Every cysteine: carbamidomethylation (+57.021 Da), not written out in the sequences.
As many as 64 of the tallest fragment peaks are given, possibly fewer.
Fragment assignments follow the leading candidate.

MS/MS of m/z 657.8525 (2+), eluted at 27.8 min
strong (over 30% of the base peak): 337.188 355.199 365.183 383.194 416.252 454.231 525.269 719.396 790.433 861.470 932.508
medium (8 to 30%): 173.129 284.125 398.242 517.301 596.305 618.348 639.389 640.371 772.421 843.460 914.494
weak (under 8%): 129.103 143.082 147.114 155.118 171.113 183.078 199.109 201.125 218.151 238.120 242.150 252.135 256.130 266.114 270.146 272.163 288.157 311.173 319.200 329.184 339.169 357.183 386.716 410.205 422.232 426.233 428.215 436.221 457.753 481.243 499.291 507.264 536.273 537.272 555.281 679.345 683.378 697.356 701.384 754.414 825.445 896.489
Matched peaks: y1 +K = 147.114, y2 +A = 218.151, y3 +T = 319.200, y4 +P = 416.252, y5 +T = 517.301, y6 +T = 618.348, y7 +T = 719.396, y8 +A = 790.433, y9 +A = 861.470, y10 +A = 932.508, b2 +[-17.0265]-QA = 183.078, b3 +T = 284.125, b4 +V = 383.194, b5 +A = 454.231, b6 +A = 525.269, b7 +A = 596.305, b8 +T = 697.356, y1-H2O = 129.103, y2-NH3 = 201.125, y4-H2O = 398.242, y5-H2O = 499.291, y7-H2O = 701.384, y8-H2O = 772.421, y8-H2O++ = 386.716, y9-H2O = 843.460, y9-H2O++ = 422.232, y10-H2O = 914.494, y10-H2O++ = 457.753, b3-H2O = 266.114, b4-H2O = 365.183, b5-H2O = 436.221, b8-H2O = 679.345, a3 = 256.130, a4 = 355.199, a5 = 426.233, internal AA = 143.082, internal VA = 171.113, internal TP = 199.109, internal VAA = 242.150, internal PTA-H2O = 252.135, internal PTA = 270.146, internal ATV = 272.163
Sequences that fit: {"[-17.0265]-QATVAAATTTPTAK": 0.99}
Modifications: cyclisation to pyroglutamate on the N-terminus; Molecular formula: C56H95N15O21; Intensity explained: 87%; Bond coverage: 12 of 13; Taxon: Homo sapiens; Measured neutral mass: 1313.690 Da; Residues the ladder does not order: Q1-A2

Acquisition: The sample originates from Homo sapiens. Fragmentation: HCD.